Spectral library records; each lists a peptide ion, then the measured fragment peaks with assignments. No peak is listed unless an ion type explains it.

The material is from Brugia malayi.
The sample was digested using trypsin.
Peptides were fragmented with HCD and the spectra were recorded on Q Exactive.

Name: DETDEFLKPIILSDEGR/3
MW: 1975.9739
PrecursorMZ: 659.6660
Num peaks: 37
102.055 213 E immonium
112.087 72 R-17 immonium
120.080 424 F immonium
158.091 219 y1-17
175.118 235 y1
183.148 421 internal PI-28
185.054 77 internal SD-18
199.179 109 internal II-28
201.122 123 internal LS
203.065 69 internal SD
211.143 355 internal PI
215.112 93 y2-17
217.080 999 a2
227.065 66 b2-18
227.174 78 internal II
232.139 335 y2
242.185 94 internal LK
245.075 743 b2
324.226 131 internal PII
328.112 138 b3-18
343.170 64 y3-18
346.122 256 b3
361.180 525 y3
392.142 99 internal DEF
476.207 162 y4
493.191 73 internal TDEF
500.274 92 y9^2
563.238 620 y5
676.321 481 y6
694.398 78 y12^2
789.405 229 y7
807.433 88 y14-18^2
816.429 111 y14^2
866.954 270 y15^2
902.491 65 y8
999.541 547 y9
1188.566 81 b10
Estimated probability: 0.99

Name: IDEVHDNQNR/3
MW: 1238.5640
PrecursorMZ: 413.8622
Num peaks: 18
101.071 169 Q immonium
102.055 66 E immonium
110.071 999 H immonium
112.087 85 R-17 immonium
158.092 121 y1-17
175.119 239 y1
201.123 82 a2
272.135 50 y2-17
392.177 252 y6^2
441.711 51 y7^2
497.229 54 y8-18^2
506.233 44 y8^2
514.236 38 y4-17
531.262 219 y4
555.227 43 y9-17^2
563.745 327 y9^2
646.288 233 y5
783.346 138 y6
Estimated probability: 0.99

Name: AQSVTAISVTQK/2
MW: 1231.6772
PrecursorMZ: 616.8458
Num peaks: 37
101.071 208 Q immonium
129.102 383 y1-18
130.086 171 y1-17
145.096 127 internal TA-28
147.112 256 y1
155.081 165 internal TA-18
159.112 370 internal SV-28
172.107 77 a2
173.091 223 internal TA
173.128 106 internal VT-28
183.076 765 b2-17
183.112 162 internal VT-18
187.107 297 internal SV
200.102 999 b2
201.122 209 internal VT
212.102 77 internal TQ-18
230.112 217 internal TQ
257.159 130 y2-18
258.143 306 y2-17
269.123 605 b3-18
270.107 83 b3-17
270.143 303 internal SVT-18
275.170 136 y2
287.133 267 b3
288.154 192 internal SVT
359.190 173 y3-17
368.190 184 b4-18
376.217 490 y3
475.284 107 y4
508.288 81 y10-18^2
562.316 487 y5
607.840 76 precursor-18^2
675.399 289 y6
746.436 268 y7
847.483 807 y8
946.551 200 y9
1033.583 832 y10
Estimated probability: 0.99

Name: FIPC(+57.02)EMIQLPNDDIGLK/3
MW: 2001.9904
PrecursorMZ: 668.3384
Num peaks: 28
101.071 228 Q immonium
102.055 88 E immonium
120.081 999 F immonium
129.102 268 y1-18
130.086 166 y1-17
133.043 97 C(cam) immonium
147.112 198 y1
159.112 64 y3^2
233.164 424 a2
261.159 133 b2
317.217 152 y3
327.128 146 internal PND
345.103 64 internal NDD
387.132 609 internal PC(+57.02)E
421.118 108 internal C(+57.02)EM
430.301 193 y4
436.228 312 y8^2
442.155 284 internal PNDD
518.172 302 internal PC(+57.02)EM
555.239 64 internal PNDDI
631.256 148 internal PC(+57.02)EMI
759.315 163 internal PC(+57.02)EMIQ
774.392 91 y7
778.322 99 b6
871.449 715 y8
871.919 74 y15^2
891.404 62 b7
984.531 107 y9
Estimated probability: 0.99

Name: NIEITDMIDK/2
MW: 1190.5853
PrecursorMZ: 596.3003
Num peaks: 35
102.055 61 E immonium
104.053 106 M immonium
129.102 132 y1-18
130.086 98 y1-17
147.113 128 y1
187.144 141 internal IT-28
197.128 128 internal IT-18
199.071 34 internal TD-18
200.139 999 a2
201.123 72 internal ID-28
211.107 60 b2-17
215.139 198 internal IT
217.082 140 internal TD
219.079 40 internal DM-28
225.123 55 internal IE-18
228.134 234 b2
229.118 32 internal ID
243.133 76 internal IE
244.128 39 y2-18
247.075 30 internal DM
262.139 172 y2
312.155 45 internal ITD-18
330.165 69 internal ITD
340.150 30 b3-17
348.122 63 internal TDM
357.176 101 b3
375.223 60 y3
459.208 39 internal EITD
461.205 31 internal ITDM
506.264 73 y4
621.290 47 y5
722.338 140 y6
835.422 160 y7
946.452 62 y8-18
964.464 437 y8
Estimated probability: 0.99

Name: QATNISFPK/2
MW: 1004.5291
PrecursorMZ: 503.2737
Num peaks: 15
101.071 83 a1
120.081 999 F immonium
129.102 429 y1-18
130.086 256 y1-17
147.113 426 y1
172.108 86 a2
182.092 148 b2-18
183.076 99 b2-17
226.155 150 y2-18
244.165 642 y2
391.233 103 y3
397.182 108 b4-18
478.265 171 y4
494.266 380 precursor-18^2
806.439 104 y7
Estimated probability: 0.99